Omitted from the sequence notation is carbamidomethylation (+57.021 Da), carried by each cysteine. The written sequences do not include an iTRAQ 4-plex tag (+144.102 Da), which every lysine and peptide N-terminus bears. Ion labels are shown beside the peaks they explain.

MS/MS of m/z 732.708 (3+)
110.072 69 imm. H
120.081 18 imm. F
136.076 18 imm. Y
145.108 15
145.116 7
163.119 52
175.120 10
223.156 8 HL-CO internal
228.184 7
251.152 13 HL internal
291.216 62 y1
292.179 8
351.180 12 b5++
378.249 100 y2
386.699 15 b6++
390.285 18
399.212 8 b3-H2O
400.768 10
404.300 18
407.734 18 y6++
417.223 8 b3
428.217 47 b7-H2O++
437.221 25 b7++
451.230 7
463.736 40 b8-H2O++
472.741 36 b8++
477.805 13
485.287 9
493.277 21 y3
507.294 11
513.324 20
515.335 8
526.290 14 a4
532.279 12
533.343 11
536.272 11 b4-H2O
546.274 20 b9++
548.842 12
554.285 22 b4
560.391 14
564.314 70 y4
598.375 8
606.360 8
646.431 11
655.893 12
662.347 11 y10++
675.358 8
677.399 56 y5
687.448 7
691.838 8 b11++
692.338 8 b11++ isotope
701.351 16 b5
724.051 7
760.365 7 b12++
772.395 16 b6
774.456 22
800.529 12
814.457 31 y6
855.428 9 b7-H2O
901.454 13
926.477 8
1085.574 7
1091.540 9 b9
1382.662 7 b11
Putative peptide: ANSHFATAFYQHLADSK
How sure: very strong
Runners-up: none in contention
Modified residues: only the fixed ones
Formula: C94[13C]6H146N26[15N]2O28
Theoretical neutral mass: 2195.1003 Da
Share of listed intensity explained: 68%
Cleavages seen: 13 of 16
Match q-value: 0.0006
From protein: Antithrombin-III (SERPINC1, P41361)
Taxon: Bos taurus

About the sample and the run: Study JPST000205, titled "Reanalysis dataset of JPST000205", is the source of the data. Organism: Homo sapiens. The sample: strain: HCT116; material: cells; health: colorectal cancer; itraq mix: metastatic clone (116, 117) vs non-metastatic parent clone (114, 115). The proteins had been digested by trypsin. Data acquired on LTQ Orbitrap Velos.